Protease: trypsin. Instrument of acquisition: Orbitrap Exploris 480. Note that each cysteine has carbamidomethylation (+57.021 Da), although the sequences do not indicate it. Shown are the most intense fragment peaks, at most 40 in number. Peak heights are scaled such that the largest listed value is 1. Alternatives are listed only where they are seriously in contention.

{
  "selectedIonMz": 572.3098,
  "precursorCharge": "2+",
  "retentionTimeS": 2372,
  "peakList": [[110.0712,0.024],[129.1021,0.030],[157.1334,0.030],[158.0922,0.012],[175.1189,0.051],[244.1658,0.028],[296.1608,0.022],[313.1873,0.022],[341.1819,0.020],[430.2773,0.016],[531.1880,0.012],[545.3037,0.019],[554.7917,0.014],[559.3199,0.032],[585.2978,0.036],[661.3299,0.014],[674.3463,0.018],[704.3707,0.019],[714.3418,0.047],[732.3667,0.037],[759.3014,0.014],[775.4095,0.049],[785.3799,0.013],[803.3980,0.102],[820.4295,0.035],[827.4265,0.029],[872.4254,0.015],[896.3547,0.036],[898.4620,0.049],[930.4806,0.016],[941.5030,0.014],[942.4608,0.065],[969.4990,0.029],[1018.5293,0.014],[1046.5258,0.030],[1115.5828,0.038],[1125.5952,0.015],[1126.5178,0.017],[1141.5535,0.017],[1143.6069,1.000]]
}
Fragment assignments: 175.1189 is y1 +R | 430.2773 is y4 +IAA | 559.3199 is y5 +E | 674.3463 is y6 +D | 585.2978 is b5 | 714.3418 is b6 +E | 827.4265 is b7 +I | 898.4620 is b8 +A | 969.4990 is b9 +A | 158.0922 is y1-NH3 | 785.3799 is y7-H2O | 942.4608 is y8-NH3 | 157.1334 is a2 | 941.5030 is a9 | 1143.6069 is precursor
Sequences that fit:
1. AIREDEIAAR (confidence 0.99)
PTMs: none | Formula: C47H82N16O17 | Theoretical neutral mass: 1142.6044 Da | Mass error: +0.6 ppm | Cleavages seen: 6 of 9 | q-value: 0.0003 | Neutral mass: 1142.605 Da